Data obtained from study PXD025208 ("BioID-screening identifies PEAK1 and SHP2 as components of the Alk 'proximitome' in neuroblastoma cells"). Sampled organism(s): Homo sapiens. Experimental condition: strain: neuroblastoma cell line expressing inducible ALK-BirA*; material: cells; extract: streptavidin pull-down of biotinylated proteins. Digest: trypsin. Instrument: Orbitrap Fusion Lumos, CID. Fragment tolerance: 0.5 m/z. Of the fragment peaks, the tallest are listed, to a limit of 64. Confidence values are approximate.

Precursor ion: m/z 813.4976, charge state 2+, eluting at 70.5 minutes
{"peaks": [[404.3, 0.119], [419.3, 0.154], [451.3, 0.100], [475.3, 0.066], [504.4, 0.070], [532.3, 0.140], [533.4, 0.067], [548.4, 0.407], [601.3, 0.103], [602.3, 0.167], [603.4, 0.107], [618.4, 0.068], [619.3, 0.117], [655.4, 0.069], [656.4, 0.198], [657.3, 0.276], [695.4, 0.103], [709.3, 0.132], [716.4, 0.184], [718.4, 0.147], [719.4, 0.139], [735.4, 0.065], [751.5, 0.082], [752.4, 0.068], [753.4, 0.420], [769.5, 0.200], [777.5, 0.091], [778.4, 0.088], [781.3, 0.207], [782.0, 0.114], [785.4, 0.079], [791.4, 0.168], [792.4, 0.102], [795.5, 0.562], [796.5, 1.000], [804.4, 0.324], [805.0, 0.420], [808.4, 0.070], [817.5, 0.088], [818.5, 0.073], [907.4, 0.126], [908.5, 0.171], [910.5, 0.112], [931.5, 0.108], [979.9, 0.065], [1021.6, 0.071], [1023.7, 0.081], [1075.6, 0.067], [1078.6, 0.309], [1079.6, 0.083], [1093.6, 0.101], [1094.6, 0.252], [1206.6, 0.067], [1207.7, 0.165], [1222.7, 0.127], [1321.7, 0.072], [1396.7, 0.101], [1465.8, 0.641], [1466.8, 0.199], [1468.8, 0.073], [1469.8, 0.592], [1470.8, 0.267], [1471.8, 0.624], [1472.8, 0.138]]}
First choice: (tmtpro)-VAQLTNFPK(tmtpro)
P(correct): 0.99
Could also be: none in contention
PTMs: a TMTpro tag on the N-terminus and a TMTpro tag on K9; Elemental formula: C63[13C]14H126N14[15N]4O19; Mass error: +0.5 ppm; Protein match: Pogo transposable element with ZNF domain (POGZ, Q7Z3K3); Neutral mass: 1624.981 Da; Order taken from the database: none
Ion assignments: b1 at 404.3, y1 at 451.3, b2 at 475.3, y2 at 548.4, y3 at 695.4, b4 at 716.4, prec-H2O^2+ at 804.4, b5 at 817.5, y5 at 910.5, b6 at 931.5, y6 at 1023.7, b7 at 1078.6, b7 isotope at 1079.6, y8 at 1222.7